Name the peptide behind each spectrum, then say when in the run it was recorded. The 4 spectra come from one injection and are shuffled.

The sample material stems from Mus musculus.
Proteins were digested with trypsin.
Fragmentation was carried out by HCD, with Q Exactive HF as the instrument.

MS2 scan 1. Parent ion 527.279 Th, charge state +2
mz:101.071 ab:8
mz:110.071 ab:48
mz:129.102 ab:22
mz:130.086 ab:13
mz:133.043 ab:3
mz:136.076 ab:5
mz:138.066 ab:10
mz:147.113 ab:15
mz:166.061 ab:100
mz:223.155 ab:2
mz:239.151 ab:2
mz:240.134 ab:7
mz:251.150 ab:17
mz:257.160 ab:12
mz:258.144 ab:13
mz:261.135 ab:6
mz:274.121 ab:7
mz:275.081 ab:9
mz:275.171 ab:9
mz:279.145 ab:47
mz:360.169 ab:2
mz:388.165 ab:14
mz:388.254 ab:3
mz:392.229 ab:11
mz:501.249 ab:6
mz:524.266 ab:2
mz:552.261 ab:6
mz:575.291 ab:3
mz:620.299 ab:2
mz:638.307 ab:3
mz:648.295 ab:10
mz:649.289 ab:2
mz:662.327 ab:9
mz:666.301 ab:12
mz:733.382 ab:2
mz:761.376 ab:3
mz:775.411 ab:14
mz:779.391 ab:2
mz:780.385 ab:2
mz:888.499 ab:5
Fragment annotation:
- 147.113: y1+ +K
- 275.171: y2+ +Q
- 388.254: y3+ +L
- 662.327: y5+ +C[Carbamidomethyl]N
- 775.411: y6+ +L
- 888.499: y7+ +L
- 166.061: b1+ +[Formyl]-H
- 279.145: b2+ +L
- 392.229: b3+ +L
- 552.261: b4+ +C[Carbamidomethyl]
- 666.301: b5+ +N
- 779.391: b6+ +L
- 129.102: y1-H2O+
- 130.086: y1-NH3+
- 257.160: y2-H2O+
- 258.144: y2-NH3+
- 261.135: b2-H2O+
- 648.295: b5-H2O+
- 761.376: b6-H2O+
- 138.066: a1+
- 251.150: a2+
- 524.266: a4+
- 638.307: a5+
- 274.121: internal LC[Carbamidomethyl]
- 275.081: internal C[Carbamidomethyl]N
- 388.165: internal LC[Carbamidomethyl]N
- 501.249: internal LLC[Carbamidomethyl]N
- 101.071: Q immonium
- 110.071: H immonium
- 133.043: C(cam) immonium
Candidates, best first: {"[Formyl]-HLLC[Carbamidomethyl]NLQK": 0.90}
Elution time: 18.0 minutes

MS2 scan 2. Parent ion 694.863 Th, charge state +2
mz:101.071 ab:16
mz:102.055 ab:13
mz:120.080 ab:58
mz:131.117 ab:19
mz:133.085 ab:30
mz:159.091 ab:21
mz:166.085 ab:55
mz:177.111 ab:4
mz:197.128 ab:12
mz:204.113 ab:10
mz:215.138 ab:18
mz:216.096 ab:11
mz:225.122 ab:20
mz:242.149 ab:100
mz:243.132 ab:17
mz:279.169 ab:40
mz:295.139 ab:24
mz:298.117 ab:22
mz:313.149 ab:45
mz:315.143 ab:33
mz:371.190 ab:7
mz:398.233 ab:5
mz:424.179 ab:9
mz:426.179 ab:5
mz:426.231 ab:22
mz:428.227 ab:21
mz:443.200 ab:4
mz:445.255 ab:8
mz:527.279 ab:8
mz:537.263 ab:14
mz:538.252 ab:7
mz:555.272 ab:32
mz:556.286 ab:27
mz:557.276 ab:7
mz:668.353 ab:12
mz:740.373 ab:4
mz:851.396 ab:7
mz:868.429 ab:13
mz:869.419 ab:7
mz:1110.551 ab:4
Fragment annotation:
- 166.085: y1+ +F
- 279.169: y2+ +L
- 242.149: b2+ +LQ
- 428.227: b3+ +W
- 556.286: b4+ +Q
- 740.373: b6+ +PS
- 868.429: b7+ +Q
- 1110.551: b9+ +LE
- 225.122: b2-NH3+
- 851.396: b7-NH3+
- 215.138: internal LE-CO
- 216.096: internal SQ
- 243.132: internal LE
- 295.139: internal QPS-H2O
- 313.149: internal QPS
- 315.143: internal QW
- 371.190: internal QLE
- 426.231: internal PSQL
- 443.200: internal QWQ
- 555.272: internal PSQLE
- 668.353: internal PSQLEL
- 101.071: Q immonium
- 102.055: E immonium
- 120.080: F immonium
- 159.091: W immonium
Candidates, best first: {"LQWQPSQLELF": 0.99}
Elution time: 27.2 minutes

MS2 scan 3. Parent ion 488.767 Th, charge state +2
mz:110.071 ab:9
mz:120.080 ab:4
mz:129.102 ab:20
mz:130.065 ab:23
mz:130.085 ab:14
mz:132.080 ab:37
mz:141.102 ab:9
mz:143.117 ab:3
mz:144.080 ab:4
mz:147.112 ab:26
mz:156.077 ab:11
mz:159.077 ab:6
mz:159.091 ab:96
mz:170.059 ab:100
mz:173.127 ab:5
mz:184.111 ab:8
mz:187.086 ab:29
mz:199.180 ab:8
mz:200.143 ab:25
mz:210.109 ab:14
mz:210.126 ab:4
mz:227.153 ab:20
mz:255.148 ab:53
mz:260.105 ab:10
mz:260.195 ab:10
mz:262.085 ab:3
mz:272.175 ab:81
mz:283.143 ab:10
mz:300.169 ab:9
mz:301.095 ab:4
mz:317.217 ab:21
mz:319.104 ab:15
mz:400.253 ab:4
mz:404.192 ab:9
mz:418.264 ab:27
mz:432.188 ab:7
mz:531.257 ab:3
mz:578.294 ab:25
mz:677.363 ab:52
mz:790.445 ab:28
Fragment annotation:
- 147.112: y1+ +K
- 260.195: y2+ +L
- 317.217: y3+ +G
- 418.264: y4+ +T
- 578.294: y5+ +C[Carbamidomethyl]
- 677.363: y6+ +V
- 790.445: y7+ +I
- 300.169: b2+ +WI
- 129.102: y1-H2O+
- 130.085: y1-NH3+
- 400.253: y4-H2O+
- 272.175: a2+
- 159.077: internal TG
- 260.105: internal VC[Carbamidomethyl]
- 262.085: internal C[Carbamidomethyl]T
- 301.095: internal C[Carbamidomethyl]TG-H2O
- 319.104: internal C[Carbamidomethyl]TG
- 432.188: internal C[Carbamidomethyl]TGL
- 159.091: W immonium
Candidates, best first: {"WIVC[Carbamidomethyl]TGLK": 0.99}
Elution time: 20.7 minutes

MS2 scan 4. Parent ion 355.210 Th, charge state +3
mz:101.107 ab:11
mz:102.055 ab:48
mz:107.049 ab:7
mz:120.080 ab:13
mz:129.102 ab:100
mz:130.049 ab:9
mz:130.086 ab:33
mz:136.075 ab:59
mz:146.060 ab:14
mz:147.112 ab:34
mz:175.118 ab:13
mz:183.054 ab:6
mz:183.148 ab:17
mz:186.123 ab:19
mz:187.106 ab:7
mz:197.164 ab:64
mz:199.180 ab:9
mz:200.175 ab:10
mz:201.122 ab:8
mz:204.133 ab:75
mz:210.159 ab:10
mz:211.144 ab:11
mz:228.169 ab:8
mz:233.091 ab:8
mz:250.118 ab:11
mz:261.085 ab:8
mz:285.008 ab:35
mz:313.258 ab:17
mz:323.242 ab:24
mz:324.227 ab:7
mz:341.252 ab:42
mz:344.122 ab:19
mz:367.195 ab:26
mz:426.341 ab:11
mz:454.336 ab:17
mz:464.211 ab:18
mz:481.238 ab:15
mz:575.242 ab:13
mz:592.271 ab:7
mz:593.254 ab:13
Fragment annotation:
- 147.112: y1+ +K
- 204.133: y2+ +G
- 367.195: y3+ +Y
- 481.238: y4+ +N
- 228.169: b2+ +KV
- 341.252: b3+ +L
- 454.336: b4+ +L
- 129.102: y1-H2O+
- 130.086: y1-NH3+
- 186.123: y2-H2O+
- 187.106: y2-NH3+
- 464.211: y4-NH3+
- 592.271: y5-H2O+
- 593.254: y5-NH3+
- 210.159: b2-H2O+
- 211.144: b2-NH3+
- 323.242: b3-H2O+
- 324.227: b3-NH3+
- 101.107: a1+
- 200.175: a2+
- 313.258: a3+
- 426.341: a4+
- 102.055: E immonium
- 136.075: Y immonium
Candidates, best first: {"KVLLENYGK": 0.99}
Elution time: 14.2 minutes